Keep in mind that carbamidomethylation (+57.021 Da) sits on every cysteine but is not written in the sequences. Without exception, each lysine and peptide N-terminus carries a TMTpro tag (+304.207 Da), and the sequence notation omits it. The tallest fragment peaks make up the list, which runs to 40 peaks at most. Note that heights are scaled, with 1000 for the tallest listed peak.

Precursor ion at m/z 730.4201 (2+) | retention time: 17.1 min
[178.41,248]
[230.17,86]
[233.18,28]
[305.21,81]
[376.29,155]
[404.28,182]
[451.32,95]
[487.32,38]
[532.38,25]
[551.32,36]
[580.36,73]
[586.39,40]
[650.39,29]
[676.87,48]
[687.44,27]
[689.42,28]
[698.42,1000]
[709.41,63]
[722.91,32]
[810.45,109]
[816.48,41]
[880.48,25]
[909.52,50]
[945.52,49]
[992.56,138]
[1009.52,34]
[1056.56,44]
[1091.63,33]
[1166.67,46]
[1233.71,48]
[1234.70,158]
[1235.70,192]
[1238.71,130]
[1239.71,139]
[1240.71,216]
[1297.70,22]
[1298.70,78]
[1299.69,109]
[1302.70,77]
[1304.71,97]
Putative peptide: VM(+15.99)VTEEK
How sure: near certain
Matched intensity: 56%
Cleavages seen: 6 of 6
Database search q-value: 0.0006
Source protein: Ribonuclease H2 subunit C (RNASEH2C, Q8TDP1)
Residues: 83-89
Protein's organism: Homo sapiens
Precursor neutral mass: 1458.826 Da
Cleavage: one end was not made by the enzyme
Stretches of unproven order: none
Peak annotations:
y1 451.32
y2 580.36
y3 709.41
y4 810.45
y5 909.52
y6 1056.56
b1 404.28
b2 551.32
b3 650.39
b5 880.48
b6 1009.52
y6-CH4SO 992.56
b2-CH4SO 487.32
b3-CH4SO 586.39
b4-CH4SO 687.44
b5-CH4SO 816.48
b6-CH4SO 945.52
a1 376.29
p-CH4SO^2 698.42
intact tag 305.21

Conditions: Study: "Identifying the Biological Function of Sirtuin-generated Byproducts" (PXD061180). The material is from Homo sapiens. Recorded for this sample: strain: HCT116; material: cell lysate; extract: soluble fraction after 48-58 °C heat gradient; multiplexed treatments: water control, O-acetyl-ADP-ribose, ADP-ribose, nicotinamide, NAD, AMP (1 mM each). The protein sample was treated with trypsin for digestion. The instrument was Orbitrap Fusion Lumos, and the fragmentation method was HCD.